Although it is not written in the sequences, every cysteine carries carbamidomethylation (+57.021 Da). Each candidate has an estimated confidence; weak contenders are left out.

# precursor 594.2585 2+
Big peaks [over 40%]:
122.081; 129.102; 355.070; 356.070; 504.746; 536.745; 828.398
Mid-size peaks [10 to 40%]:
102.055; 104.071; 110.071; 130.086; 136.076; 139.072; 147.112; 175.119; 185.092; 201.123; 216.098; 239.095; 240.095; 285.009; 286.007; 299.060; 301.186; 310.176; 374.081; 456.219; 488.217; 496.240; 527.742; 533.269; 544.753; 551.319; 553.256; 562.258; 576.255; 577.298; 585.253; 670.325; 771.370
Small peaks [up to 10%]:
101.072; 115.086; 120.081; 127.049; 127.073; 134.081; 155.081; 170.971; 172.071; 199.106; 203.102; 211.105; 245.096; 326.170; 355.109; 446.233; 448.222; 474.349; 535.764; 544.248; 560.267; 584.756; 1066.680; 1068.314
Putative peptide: DPM[+15.9949]GTHSAAER, 99%
Modified residues: oxidation on M3; Calculated mass: 1186.5037 Da; Intensity explained: 35%; Bond coverage: 8 of 10; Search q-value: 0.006
Interpreted peaks:
| m/z | ion |
|---|---|
| 102.06 | immonium E |
| 110.07 | immonium H |
| 175.12 | y1 |
| 185.09 | a2 |
| 446.23 | y4 |
| 456.22 | y9-CH4SO^2 |
| 488.22 | y9^2 |
| 504.75 | y10-CH4SO^2 |
| 527.74 | y10-H2O^2 |
| 533.27 | y5 |
| 536.75 | y10^2 |
| 562.26 | precursor-CH4SO^2 |
| 585.25 | precursor-H2O^2 |
| 670.33 | y6 |
| 771.37 | y7 |
| 828.40 | y8 |

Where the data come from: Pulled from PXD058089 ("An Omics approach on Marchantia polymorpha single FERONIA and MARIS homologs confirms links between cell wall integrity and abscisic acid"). The sample analysed here came from Marchantia polymorpha. Experimental condition: run type: fraction series; material: thallus with rhizoids; pooled conditions: Tak-1, Tak-2, Mpfer-1, Mpmri-1; extract: strong cation exchange fractionation; fraction: SCX fraction 6. The protein sample was treated with trypsin for digestion. Spectra were recorded on Q Exactive Plus using HCD fragmentation.